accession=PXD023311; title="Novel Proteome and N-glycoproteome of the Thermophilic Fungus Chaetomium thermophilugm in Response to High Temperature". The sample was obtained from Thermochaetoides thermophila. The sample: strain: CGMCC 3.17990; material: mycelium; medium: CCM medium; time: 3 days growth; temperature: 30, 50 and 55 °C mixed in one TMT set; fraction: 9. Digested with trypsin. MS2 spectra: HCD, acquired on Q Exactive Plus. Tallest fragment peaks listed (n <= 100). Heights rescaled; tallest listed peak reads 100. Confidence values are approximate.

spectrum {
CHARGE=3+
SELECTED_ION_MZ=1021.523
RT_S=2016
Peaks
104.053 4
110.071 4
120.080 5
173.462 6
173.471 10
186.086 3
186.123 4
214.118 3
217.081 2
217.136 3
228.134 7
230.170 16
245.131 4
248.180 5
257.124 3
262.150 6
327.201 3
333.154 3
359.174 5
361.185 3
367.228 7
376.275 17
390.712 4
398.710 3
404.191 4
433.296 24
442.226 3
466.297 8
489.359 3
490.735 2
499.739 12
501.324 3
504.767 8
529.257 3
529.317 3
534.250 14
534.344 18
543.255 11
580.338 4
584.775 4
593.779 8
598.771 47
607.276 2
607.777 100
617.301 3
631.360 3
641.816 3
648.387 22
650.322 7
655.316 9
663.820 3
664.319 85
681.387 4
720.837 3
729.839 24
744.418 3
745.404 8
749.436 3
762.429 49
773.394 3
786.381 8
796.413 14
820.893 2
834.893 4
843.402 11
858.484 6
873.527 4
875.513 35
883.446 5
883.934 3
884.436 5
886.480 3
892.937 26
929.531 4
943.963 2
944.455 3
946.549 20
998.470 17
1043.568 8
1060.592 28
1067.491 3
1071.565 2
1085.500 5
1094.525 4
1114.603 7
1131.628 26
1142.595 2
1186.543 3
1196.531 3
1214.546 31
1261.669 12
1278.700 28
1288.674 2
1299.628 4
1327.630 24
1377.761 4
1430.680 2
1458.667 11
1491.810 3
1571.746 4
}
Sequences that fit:
- (tmt)-HVNTDSDSELMLNVFANALNNTGK(tmt) - confident
Matched intensity: 89%
Cleavages seen: 23 of 23
Protein: Amidophosphoribosyltransferase (CTHT_0062440, G0SE51)
Species: Chaetomium thermophilum
Residues the ladder does not order: none
Labelled peaks: 376.275 y1; 433.296 y2; 534.344 y3; 648.387 y4; 762.429 y5; 875.513 y6; 946.549 y7; 1060.592 y8; 1131.628 y9; 1278.700 y10; 1377.761 y11; 1491.810 y12; 367.228 b1; 466.297 b2; 580.338 b3; 681.387 b4; 796.413 b5; 398.710 b5²⁺; 883.446 b6; 442.226 b6²⁺; 998.470 b7; 499.739 b7²⁺; 1085.500 b8; 543.255 b8²⁺; 1214.546 b9; 607.777 b9²⁺; 1327.630 b10; 664.319 b10²⁺; 1458.667 b11; 729.839 b11²⁺; 1571.746 b12; 786.381 b12²⁺; 843.402 b13²⁺; 892.937 b14²⁺; 1094.525 b18²⁺; 631.360 y4-NH3; 744.418 y5-H2O; 745.404 y5-NH3; 858.484 y6-NH3; 929.531 y7-NH3; 1043.568 y8-NH3; 1114.603 y9-NH3; 1261.669 y10-NH3; 490.735 b7-H2O²⁺; 1067.491 b8-H2O; 534.250 b8-H2O²⁺; 1196.531 b9-H2O; 598.771 b9-H2O²⁺; 655.316 b10-H2O²⁺; 720.837 b11-H2O²⁺; 834.893 b13-NH3²⁺; 883.934 b14-H2O²⁺; 1299.628 a10; 1430.680 a11; 186.086 internal AN; 186.123 internal VN-CO; 214.118 internal VN; 217.081 internal TD; 217.136 internal LM-CO; 228.134 internal LN; 245.131 internal LM; 257.124 internal ANA; 327.201 internal LNV; 333.154 internal FAN; 359.174 internal MLN; 361.185 internal NVF; 404.191 internal FANA; 104.053 imm. M; 110.071 imm. H; 120.080 imm. F; 230.170 tag ion; 884.436 b14-H2O²⁺ isotope